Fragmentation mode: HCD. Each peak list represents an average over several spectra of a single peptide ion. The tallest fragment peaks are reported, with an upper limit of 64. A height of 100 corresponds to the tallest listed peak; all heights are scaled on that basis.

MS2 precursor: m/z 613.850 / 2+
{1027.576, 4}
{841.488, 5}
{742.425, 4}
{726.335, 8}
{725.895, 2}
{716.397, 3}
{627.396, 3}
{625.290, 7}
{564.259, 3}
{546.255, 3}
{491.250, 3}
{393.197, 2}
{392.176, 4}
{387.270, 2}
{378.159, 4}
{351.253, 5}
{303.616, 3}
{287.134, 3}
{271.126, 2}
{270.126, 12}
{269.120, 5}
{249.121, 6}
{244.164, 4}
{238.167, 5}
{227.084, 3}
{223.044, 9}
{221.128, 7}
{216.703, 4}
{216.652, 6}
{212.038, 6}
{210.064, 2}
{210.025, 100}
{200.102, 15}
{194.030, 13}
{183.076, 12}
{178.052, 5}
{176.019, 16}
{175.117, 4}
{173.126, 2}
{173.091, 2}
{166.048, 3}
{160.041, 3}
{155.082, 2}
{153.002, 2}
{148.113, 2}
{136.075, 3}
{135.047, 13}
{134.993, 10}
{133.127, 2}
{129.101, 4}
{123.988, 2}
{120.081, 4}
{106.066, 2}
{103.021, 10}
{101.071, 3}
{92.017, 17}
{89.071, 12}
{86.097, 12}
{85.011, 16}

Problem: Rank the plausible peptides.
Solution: AQSVVDYLISK[+4.0251] [99%]

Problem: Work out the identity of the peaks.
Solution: imm L/I = 86.10; imm Q = 101.07; y1-H2O = 133.13; imm Y = 136.08; b2-NH3 = 183.08; b2 = 200.10; y2 = 238.17; b3-H2O = 269.12; b3 = 287.13; y3 = 351.25; y5 = 627.40; y6 = 742.43; y7 = 841.49; y9 = 1027.58

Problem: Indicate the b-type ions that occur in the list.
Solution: b2 and b3.

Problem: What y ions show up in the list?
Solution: y2, y3, y5, y6, y7 and y9.